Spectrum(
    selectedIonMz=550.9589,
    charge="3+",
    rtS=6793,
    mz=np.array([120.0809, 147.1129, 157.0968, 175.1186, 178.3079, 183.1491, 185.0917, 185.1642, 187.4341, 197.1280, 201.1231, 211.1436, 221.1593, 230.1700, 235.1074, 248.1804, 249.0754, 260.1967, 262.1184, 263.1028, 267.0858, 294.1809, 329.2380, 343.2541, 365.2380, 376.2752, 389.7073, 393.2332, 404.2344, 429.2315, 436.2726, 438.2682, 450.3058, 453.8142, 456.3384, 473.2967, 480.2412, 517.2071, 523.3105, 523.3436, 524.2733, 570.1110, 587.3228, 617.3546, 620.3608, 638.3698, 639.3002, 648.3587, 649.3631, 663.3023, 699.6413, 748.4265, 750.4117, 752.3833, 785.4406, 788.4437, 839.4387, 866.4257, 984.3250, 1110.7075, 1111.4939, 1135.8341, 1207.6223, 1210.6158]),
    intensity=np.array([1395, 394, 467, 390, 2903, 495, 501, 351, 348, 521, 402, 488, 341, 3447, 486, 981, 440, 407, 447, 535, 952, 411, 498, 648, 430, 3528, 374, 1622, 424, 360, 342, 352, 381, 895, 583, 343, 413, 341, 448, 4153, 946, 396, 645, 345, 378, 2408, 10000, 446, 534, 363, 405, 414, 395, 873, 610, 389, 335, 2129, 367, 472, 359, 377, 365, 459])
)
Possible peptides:
1. (tmt)-YMDINFDFK(tmt), probability 90%
2. (tmt)-YMDVQFDFK(tmt), probability 5%
The evidence is split between these peptides.
Mass error: +1.2 ppm; Share of listed intensity explained: 59%; Residues the ladder does not order: none
Identified fragments, taking the likeliest candidate: 639.3002: b3, 523.3436: y2, 376.2752: y1, 230.1700: tag ion, 638.3698: y3, 866.4257: b5, 393.2332: b1, 120.0809: Imm-F, 524.2733: b2, 752.3833: b4, 785.4406: y4, 263.1028: FD internal, 235.1074: FD-CO internal, 262.1184: NF internal, 365.2380: a1, 620.3608: y3-H2O, 1111.4939: b7-NH3

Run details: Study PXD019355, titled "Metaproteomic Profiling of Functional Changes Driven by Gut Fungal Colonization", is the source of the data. The sample was taken from Mus musculus. Cleavage enzyme: trypsin. Recorded with HCD fragmentation (instrument: Orbitrap Fusion Lumos).